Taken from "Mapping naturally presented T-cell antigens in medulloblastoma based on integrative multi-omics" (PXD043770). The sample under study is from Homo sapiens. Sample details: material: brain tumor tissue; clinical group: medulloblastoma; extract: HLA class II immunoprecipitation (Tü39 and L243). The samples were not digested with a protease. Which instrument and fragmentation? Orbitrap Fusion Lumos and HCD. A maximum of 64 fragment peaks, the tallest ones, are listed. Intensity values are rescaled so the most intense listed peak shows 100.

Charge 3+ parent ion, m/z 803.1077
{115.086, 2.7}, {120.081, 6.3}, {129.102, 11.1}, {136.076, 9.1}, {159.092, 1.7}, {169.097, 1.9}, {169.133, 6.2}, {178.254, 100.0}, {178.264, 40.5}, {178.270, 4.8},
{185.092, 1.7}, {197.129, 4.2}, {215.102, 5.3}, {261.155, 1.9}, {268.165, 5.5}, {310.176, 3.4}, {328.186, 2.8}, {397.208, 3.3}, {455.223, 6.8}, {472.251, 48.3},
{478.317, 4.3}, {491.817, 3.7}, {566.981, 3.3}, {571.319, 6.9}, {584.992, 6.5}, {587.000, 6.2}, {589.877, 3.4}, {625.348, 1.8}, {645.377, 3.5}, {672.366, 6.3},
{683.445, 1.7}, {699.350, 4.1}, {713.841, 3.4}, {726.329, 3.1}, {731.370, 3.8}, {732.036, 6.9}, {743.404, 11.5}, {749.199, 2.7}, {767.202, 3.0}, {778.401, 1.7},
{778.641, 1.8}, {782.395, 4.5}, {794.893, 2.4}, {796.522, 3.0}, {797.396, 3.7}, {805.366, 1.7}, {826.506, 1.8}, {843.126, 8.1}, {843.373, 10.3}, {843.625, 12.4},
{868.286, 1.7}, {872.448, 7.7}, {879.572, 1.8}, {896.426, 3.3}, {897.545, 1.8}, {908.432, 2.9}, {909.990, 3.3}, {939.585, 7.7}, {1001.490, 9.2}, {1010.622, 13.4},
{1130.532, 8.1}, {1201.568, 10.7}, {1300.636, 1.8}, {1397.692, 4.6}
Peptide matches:
  [+42.0106]-ATLKEKLIAPVAEEEATVPNNK (almost certain)
PTMs: acetylation on the N-terminus | Theoretical neutral mass: 2406.3006 Da | Mass error: +0.3 ppm | Bonds covered: 15 of 21 | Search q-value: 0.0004 | Taxon: Homo sapiens | Stretches of unproven order: A1-T2, K4-L7, P19-N20, N21-K22
Assigned peaks:
{115.086, 2.7} "unknown", {120.081, 6.3} "unknown", {129.102, 11.1} "y_1-18", {136.076, 9.1} "unknown", {159.092, 1.7} "unknown", {169.097, 1.9} "unknown", {169.133, 6.2} "unknown", {178.254, 100.0} "unknown", {178.264, 40.5} "unknown", {178.270, 4.8} "unknown",
{185.092, 1.7} "unknown", {197.129, 4.2} "unknown", {215.102, 5.3} "b_2", {261.155, 1.9} "y_2", {268.165, 5.5} "int(APV)", {310.176, 3.4} "b_3-18", {328.186, 2.8} "b_3", {397.208, 3.3} "int(PVAE)", {455.223, 6.8} "y_4-17", {472.251, 48.3} "y_4",
{478.317, 4.3} "unknown", {491.817, 3.7} "unknown", {566.981, 3.3} "unknown", {571.319, 6.9} "y_5", {584.992, 6.5} "unknown", {587.000, 6.2} "unknown", {589.877, 3.4} "unknown", {625.348, 1.8} "unknown", {645.377, 3.5} "unknown", {672.366, 6.3} "y_6",
{683.445, 1.7} "unknown", {699.350, 4.1} "y_13(2+)", {713.841, 3.4} "unknown", {726.329, 3.1} "unknown", {731.370, 3.8} "unknown", {732.036, 6.9} "unknown", {743.404, 11.5} "y_7", {749.199, 2.7} "unknown", {767.202, 3.0} "unknown", {778.401, 1.7} "unknown",
{778.641, 1.8} "unknown", {782.395, 4.5} "unknown", {794.893, 2.4} "unknown", {796.522, 3.0} "unknown", {797.396, 3.7} "unknown", {805.366, 1.7} "unknown", {826.506, 1.8} "b_7", {843.126, 8.1} "unknown", {843.373, 10.3} "unknown", {843.625, 12.4} "unknown",
{868.286, 1.7} "unknown", {872.448, 7.7} "y_8", {879.572, 1.8} "unknown", {896.426, 3.3} "unknown", {897.545, 1.8} "unknown", {908.432, 2.9} "unknown", {909.990, 3.3} "b_17-18(2+)", {939.585, 7.7} "b_8", {1001.490, 9.2} "y_9", {1010.622, 13.4} "b_9",
{1130.532, 8.1} "y_10", {1201.568, 10.7} "y_11", {1300.636, 1.8} "y_12", {1397.692, 4.6} "y_13"